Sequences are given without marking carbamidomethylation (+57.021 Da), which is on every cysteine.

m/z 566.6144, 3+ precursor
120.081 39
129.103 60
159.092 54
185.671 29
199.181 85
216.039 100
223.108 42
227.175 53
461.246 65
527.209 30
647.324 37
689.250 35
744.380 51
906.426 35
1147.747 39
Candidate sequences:
#1 GVSYEVATFPWAASGR (0.60)
Peak annotations:
y5: 461.246
a2: 129.103
immonium W: 159.092
y7: 744.380
immonium F: 120.081
y6: 647.324

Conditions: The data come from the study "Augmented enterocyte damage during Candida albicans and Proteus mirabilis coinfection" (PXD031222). Species in the dataset: Candida albicans and Proteus mirabilis HI4320. Recorded for this sample: strain: HI4320; medium: KBM cell culture medium; treatment: none (unconditioned medium); time: 5 h. Digestion was done with trypsin. Run on Q Exactive HF.